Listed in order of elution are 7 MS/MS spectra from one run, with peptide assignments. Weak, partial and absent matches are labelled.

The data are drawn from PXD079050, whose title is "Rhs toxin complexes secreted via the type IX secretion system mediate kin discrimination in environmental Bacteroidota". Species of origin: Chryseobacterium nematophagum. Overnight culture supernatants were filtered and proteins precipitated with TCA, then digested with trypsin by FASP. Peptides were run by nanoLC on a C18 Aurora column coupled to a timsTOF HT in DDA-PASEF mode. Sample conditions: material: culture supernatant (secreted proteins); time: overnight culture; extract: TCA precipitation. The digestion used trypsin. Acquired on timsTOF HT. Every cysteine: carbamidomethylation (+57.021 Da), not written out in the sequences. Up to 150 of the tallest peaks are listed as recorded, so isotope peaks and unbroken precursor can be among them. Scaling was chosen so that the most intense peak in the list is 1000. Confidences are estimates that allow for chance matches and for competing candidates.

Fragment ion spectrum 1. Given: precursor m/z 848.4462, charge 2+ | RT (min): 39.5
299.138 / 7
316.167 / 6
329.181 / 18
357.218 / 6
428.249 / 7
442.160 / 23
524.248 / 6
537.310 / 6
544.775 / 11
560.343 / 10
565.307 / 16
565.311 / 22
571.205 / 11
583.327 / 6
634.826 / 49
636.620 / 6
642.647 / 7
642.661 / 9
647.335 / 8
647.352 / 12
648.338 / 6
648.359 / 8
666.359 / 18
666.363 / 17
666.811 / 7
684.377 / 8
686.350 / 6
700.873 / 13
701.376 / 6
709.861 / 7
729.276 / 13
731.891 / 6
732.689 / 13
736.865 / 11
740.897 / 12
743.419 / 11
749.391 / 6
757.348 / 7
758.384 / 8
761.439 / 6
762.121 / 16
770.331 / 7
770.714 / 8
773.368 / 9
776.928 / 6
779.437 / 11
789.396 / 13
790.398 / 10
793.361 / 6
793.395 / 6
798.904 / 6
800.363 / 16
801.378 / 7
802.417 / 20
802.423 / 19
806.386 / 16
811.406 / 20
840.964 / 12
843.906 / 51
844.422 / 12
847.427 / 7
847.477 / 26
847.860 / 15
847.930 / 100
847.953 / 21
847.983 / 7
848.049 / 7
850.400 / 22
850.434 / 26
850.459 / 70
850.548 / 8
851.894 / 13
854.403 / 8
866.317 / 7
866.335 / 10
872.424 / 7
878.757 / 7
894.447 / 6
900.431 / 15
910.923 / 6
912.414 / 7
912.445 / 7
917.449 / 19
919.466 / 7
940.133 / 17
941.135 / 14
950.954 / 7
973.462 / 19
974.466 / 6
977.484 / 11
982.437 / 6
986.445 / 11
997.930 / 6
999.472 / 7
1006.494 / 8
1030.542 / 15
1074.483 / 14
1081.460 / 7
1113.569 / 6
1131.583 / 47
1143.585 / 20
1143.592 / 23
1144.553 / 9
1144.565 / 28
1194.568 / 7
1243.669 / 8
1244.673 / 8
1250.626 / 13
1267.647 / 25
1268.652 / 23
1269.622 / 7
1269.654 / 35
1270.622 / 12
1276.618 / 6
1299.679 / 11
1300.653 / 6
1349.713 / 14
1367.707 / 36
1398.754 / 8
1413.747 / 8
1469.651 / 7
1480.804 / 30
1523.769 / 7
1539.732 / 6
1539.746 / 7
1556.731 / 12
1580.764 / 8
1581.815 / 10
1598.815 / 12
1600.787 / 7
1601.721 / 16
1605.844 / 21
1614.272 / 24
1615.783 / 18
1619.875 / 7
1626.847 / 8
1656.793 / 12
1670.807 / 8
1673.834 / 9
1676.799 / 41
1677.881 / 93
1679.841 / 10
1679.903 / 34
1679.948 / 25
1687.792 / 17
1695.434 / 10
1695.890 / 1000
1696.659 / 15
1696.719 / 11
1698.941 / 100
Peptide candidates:
- SQLVHTLN[+0.9840]GSAMALPR [0.85]
Intensity explained: 42%; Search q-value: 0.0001
Matched peaks: b3 329.181 | b4 428.249 | a5 537.310 | b5 565.311 | y12++ 634.826 | b6 666.359 | y14-H2O++ 731.891 | y14++ 740.897 | b7-H2O 761.439 | b7 779.437 | y8 802.423 | y9-NH3 900.431 | y9 917.449 | y10 1030.542 | y11-H2O 1113.569 | y11 1131.583 | y12-H2O 1250.626 | y13-H2O 1349.713 | y13 1367.707 | y14 1480.804 | precursor 1695.890

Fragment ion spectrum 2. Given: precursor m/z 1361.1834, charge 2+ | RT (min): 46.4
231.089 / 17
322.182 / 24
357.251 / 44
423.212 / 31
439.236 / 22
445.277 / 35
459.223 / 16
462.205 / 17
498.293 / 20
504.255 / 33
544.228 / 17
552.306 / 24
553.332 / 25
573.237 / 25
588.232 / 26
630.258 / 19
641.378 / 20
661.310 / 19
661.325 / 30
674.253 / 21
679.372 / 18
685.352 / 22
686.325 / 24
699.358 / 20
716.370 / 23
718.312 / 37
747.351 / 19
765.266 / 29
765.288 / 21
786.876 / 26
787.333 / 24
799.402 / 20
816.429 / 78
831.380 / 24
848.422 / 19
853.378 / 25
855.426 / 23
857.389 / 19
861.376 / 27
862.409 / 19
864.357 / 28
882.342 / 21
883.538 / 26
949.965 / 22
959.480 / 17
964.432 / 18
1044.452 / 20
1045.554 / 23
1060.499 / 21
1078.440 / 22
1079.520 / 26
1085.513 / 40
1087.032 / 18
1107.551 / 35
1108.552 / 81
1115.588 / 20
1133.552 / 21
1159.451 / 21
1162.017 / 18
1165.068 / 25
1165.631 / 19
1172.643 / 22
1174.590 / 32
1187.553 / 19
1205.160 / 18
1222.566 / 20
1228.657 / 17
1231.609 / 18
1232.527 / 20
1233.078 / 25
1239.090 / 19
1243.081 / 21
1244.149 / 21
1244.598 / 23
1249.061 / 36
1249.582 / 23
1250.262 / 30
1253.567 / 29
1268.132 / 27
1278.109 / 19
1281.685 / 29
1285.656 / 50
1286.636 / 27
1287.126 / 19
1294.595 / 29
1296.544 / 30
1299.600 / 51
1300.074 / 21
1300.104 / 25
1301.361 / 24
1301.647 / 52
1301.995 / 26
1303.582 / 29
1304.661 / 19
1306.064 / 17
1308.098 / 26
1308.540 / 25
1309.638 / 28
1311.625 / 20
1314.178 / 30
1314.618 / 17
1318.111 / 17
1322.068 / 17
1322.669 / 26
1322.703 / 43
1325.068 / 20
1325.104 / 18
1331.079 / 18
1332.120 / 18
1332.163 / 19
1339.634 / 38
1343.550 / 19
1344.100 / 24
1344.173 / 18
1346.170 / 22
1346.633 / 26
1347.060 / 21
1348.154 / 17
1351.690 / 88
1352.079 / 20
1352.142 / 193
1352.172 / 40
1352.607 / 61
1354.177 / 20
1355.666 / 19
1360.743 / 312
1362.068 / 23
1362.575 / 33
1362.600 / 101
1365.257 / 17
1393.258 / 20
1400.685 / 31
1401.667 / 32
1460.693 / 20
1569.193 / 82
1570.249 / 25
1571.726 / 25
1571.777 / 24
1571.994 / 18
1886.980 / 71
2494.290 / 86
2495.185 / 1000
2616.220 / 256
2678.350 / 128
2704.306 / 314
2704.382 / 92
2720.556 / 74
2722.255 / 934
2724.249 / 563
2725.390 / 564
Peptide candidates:
- LIPNNYTGAYTLN[+0.9840]GGGACPSLTQPIK [0.25]
Matched peaks: y3 357.251 | b5 552.306 | b7-NH3 799.402 | b7 816.429 | b8-H2O 855.426 | y8 883.538 | y21++ 1085.513 | b10 1107.551 | y22-H2O++ 1133.552 | y12 1228.657 | y24-H2O++ 1239.090 | y13 1285.656 | y25++ 1304.661 | precursor-H2O++ 1352.172 | y14 1400.685 | y24 2495.185

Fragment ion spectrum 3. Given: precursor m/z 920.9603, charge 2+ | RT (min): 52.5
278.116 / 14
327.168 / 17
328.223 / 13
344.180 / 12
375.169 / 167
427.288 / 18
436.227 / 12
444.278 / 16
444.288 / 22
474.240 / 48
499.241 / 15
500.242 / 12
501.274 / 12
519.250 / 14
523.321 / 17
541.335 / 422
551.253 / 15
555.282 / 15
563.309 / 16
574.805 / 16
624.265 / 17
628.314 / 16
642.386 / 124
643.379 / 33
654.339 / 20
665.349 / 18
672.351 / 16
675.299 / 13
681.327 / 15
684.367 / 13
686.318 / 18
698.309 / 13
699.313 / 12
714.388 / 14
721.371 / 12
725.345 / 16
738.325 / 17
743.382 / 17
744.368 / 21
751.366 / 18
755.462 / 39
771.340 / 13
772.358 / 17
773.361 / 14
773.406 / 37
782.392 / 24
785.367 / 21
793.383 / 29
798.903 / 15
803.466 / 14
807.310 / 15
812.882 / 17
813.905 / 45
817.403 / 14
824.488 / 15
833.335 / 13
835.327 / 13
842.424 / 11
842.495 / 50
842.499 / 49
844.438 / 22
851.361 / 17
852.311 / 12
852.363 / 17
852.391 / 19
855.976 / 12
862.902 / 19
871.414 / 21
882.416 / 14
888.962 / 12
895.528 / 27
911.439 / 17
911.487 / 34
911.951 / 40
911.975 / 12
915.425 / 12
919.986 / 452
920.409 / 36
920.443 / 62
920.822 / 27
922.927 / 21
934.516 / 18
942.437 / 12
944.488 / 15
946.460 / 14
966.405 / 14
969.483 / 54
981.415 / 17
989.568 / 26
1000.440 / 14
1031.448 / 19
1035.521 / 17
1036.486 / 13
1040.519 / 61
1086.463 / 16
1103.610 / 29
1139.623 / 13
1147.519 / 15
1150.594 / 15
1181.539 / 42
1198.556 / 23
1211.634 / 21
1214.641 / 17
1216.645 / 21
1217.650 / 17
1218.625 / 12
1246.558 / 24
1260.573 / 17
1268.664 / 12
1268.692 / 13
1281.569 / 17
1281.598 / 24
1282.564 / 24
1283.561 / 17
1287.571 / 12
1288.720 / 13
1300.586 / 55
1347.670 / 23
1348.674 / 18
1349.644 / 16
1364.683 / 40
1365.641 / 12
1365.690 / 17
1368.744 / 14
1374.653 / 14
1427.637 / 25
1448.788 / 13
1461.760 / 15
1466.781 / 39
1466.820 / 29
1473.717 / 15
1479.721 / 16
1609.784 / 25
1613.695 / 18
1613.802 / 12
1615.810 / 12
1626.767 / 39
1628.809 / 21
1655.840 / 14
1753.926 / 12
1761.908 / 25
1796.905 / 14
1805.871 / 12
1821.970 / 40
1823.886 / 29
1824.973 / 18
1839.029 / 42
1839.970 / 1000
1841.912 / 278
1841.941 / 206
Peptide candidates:
- TLFN[+0.9840]M[+15.9949]NNFSITPPLSK [0.95]
Intensity explained: 22%; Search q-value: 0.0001
Matched peaks: y4 444.278 | y5-H2O 523.321 | y5 541.335 | b5 624.265 | y6 642.386 | b6 738.325 | y7 755.462 | y14++ 813.905 | y8-H2O 824.488 | b7-NH3 835.327 | y8 842.499 | precursor-CH4SO++ 888.962 | precursor-H2O++ 911.951 | b8-H2O 981.415 | y9 989.568 | b9 1086.463 | y10 1103.610 | b10-H2O 1181.539 | b11-H2O 1282.564 | b11-H2O isotope 1283.561 | b11 1300.586 | y12-NH3 1347.670 | y12-NH3 isotope 1348.674 | y12 1364.683 | y12 isotope 1365.690 | y13 1479.721 | y14-NH3 1609.784 | y14 1626.767

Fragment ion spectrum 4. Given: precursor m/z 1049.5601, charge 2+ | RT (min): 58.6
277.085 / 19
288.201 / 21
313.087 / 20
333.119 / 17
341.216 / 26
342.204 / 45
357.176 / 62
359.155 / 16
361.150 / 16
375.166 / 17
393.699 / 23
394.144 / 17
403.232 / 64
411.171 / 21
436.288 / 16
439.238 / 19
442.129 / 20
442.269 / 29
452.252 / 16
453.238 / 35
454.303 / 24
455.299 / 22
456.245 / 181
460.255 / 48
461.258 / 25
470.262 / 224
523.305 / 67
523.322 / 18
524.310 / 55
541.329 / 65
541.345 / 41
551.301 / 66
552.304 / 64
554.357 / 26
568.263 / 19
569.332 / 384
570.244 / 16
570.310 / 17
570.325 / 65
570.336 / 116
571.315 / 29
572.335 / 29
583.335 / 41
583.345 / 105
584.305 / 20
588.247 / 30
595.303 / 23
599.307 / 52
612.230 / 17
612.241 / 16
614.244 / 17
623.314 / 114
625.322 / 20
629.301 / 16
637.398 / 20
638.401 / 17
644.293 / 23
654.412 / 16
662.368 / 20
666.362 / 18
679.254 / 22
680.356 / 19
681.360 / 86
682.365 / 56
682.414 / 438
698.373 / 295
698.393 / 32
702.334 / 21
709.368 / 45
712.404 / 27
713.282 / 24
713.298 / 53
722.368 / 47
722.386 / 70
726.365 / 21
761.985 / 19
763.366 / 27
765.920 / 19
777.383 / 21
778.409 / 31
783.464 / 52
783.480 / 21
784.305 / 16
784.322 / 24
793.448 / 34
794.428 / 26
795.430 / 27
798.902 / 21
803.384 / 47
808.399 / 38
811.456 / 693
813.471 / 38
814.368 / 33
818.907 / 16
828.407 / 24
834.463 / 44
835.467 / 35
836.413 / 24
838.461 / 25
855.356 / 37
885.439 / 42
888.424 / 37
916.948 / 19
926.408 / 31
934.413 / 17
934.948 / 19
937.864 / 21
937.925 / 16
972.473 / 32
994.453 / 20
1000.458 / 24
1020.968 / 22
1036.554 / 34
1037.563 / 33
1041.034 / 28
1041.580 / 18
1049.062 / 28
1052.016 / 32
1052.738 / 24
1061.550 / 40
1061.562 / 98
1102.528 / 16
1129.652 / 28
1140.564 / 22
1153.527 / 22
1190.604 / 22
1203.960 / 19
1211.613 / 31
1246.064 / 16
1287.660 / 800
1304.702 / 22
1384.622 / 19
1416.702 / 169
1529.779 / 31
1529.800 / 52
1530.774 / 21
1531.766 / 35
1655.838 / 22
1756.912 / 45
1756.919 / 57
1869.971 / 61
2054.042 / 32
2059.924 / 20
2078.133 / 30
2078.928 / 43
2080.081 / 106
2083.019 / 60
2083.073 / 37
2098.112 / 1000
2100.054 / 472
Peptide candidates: unknown

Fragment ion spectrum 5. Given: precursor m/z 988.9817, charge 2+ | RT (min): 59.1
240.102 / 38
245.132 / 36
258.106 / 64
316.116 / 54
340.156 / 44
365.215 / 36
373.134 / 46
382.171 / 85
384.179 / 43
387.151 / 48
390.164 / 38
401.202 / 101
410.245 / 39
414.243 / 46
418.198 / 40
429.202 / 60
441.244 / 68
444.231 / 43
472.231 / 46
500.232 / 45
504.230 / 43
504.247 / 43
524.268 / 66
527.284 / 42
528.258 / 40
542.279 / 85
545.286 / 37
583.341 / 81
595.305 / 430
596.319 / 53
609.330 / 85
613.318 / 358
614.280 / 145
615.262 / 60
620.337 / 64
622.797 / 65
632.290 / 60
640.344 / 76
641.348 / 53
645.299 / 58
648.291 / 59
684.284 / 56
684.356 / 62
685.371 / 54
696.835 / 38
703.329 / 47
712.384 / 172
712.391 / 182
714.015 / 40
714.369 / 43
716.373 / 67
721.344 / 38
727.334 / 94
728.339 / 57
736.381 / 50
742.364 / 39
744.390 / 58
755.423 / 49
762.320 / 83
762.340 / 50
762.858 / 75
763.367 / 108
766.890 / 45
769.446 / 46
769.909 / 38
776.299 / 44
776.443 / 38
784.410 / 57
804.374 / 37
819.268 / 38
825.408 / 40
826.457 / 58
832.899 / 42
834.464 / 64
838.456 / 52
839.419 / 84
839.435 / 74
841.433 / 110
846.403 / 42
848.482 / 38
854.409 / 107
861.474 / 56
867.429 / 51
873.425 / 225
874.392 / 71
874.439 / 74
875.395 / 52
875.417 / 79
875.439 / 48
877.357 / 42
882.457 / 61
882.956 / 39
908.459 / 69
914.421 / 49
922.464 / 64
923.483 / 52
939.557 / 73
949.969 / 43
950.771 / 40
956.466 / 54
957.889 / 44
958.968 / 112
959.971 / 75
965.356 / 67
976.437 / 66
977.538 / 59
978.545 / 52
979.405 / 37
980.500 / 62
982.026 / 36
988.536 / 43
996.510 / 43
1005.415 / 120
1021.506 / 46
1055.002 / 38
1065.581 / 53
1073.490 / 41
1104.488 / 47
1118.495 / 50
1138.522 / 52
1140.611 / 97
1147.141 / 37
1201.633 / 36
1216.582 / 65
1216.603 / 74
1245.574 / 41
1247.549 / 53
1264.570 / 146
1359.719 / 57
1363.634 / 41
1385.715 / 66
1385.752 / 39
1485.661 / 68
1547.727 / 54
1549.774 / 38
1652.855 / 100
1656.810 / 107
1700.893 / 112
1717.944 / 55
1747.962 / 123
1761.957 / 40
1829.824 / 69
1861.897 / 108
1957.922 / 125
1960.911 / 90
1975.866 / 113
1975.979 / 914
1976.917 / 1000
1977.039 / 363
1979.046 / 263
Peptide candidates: none found

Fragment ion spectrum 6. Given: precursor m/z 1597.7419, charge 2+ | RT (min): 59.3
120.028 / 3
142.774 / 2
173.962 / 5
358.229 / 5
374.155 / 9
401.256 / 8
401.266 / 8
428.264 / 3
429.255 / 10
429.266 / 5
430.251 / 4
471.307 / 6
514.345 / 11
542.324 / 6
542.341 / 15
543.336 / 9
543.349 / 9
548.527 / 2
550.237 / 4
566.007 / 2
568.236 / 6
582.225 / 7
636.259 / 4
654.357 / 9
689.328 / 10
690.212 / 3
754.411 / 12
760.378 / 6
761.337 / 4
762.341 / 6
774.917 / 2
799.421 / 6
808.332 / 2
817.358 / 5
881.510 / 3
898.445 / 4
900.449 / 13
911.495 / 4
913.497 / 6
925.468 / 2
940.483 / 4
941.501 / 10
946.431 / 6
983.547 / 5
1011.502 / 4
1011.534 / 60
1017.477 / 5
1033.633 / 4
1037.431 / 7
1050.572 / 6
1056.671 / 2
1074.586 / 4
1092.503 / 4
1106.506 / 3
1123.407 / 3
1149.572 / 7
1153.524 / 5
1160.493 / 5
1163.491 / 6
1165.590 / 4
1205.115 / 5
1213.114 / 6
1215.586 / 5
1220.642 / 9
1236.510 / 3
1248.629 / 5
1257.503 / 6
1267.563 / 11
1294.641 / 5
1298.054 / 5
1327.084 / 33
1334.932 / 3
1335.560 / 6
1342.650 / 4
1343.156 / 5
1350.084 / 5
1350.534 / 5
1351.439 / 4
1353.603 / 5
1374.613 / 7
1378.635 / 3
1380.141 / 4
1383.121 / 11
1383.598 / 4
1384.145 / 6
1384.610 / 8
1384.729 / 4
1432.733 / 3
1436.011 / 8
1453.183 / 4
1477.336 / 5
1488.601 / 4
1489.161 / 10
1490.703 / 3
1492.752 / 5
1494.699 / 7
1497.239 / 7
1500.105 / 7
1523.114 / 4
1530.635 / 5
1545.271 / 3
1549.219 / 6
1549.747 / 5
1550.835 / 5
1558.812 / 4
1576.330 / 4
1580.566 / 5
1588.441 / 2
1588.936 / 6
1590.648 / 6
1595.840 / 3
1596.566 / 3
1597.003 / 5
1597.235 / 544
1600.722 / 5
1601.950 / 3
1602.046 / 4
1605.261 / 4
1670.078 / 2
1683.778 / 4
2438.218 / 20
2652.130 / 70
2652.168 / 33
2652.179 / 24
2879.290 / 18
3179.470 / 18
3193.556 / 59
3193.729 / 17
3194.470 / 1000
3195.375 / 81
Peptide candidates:
- MIALLPDWAPGYYSQGYSYQ[+0.9840]QAGNNDAAK picked at isotope +1 [0.55]
Matched peaks: b4 429.255 | a5 514.345 | b5 542.341 | b5 isotope 543.349 | y7 689.328 | b7 754.411 | y8 760.378 | a9 983.547 | b9 1011.534 | y10 1017.477 | y11-NH3 1163.491 | y12 1267.563 | y25-NH3++ 1374.613 | y25++ 1383.121 | precursor++ 1597.235 | y24 2652.130

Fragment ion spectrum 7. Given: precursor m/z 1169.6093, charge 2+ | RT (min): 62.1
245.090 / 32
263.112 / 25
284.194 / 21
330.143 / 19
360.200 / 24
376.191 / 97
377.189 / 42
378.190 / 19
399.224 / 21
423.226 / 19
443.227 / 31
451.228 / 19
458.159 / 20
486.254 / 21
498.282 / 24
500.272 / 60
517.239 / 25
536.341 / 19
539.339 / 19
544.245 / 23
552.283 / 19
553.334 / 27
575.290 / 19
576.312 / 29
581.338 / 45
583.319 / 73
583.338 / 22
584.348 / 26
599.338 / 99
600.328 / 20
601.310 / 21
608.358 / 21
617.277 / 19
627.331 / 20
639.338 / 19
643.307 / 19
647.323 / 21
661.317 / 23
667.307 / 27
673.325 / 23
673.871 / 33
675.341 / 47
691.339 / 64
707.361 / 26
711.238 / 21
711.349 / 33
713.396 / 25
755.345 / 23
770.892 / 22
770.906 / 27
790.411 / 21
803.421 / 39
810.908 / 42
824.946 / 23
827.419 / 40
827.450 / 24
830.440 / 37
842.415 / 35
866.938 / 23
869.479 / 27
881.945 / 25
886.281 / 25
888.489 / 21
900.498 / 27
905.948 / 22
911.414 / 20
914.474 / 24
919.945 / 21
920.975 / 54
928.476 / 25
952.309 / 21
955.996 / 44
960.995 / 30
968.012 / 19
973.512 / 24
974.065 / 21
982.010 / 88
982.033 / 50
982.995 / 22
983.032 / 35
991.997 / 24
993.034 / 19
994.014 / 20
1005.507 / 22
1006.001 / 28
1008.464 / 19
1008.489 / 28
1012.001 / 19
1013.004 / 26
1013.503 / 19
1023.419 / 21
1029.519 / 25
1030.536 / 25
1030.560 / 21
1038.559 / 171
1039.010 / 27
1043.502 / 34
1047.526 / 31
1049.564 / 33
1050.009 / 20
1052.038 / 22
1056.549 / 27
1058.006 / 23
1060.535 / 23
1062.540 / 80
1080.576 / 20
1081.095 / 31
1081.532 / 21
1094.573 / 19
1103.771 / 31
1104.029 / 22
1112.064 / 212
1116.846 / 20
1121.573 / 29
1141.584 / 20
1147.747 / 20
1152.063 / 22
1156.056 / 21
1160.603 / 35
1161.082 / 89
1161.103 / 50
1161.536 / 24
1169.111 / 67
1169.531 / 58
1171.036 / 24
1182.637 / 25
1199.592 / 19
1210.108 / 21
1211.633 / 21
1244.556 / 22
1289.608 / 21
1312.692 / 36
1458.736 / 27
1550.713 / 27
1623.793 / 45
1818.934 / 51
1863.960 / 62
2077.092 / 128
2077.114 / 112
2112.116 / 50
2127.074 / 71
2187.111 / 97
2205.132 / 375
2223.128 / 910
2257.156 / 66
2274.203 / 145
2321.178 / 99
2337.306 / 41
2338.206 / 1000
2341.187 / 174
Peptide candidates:
- VTIADVNQSN[+0.9840]GVIHVVDTVLM[+15.9949]P [0.85]
- VTIADVNQ[+0.9840]SNGVIHVVDTVLM[+15.9949]P [0.10]
Intensity explained: 49%
Matched peaks for the first candidate: NQS internal 330.143 | y3 376.191 | IADV internal 399.224 | HVVD internal 451.228 | b5 500.272 | y5 576.312 | b6-H2O 581.338 | b6 599.338 | y12-H2O++ 639.338 | y6-H2O 673.325 | y6 691.339 | b7 713.396 | y7 790.411 | b17++ 881.945 | b9 928.476 | b19-NH3++ 973.512 | b19++ 982.010 | y19++ 1013.004 | y19++ isotope 1013.503 | b20++ 1038.559 | b10 1043.502 | y20-H2O++ 1060.535 | b21++ 1112.064 | precursor-H2O++ 1160.603 | precursor-NH3++ 1161.082 | precursor-H2O++ isotope 1161.103 | b12 1199.592 | b13 1312.692 | b18 1863.960 | b21-H2O 2205.132 | b21 2223.128 | precursor 2338.206